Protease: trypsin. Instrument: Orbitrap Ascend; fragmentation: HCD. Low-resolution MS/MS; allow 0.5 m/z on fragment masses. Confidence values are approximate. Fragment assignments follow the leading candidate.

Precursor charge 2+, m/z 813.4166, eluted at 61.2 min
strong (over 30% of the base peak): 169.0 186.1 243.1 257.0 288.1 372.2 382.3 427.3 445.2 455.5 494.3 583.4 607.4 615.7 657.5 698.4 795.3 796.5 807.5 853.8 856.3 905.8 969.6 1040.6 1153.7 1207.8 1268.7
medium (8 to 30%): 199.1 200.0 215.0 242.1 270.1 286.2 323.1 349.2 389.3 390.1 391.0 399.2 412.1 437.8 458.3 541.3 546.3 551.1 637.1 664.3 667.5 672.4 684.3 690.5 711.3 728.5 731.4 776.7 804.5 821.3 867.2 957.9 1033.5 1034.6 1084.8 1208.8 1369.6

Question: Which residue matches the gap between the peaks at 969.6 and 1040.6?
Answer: The spacing comes out at 71.0. That corresponds to alanine (A), residue mass 71.0.

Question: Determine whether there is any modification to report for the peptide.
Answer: Yes, the peptide has a heavy SILAC label on K15.

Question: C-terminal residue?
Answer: K, that is, lysine.

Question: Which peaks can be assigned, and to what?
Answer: 286.2 -> y2 +MK(+8.01) | 399.2 -> y3 +I | 728.5 -> y6 +AEE | 856.3 -> y7 +Q | 969.6 -> y8 +I | 1040.6 -> y9 +A | 1153.7 -> y10 +I | 1268.7 -> y11 +D | 1369.6 -> y12 +T | 186.1 -> b2 +GQ | 169.0 -> b2-NH3 | 657.5 -> y5 or b7 | 804.5 -> p-H2O++

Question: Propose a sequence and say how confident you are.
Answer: GQATDIAIQAEEIMK(+8.01) [0.99]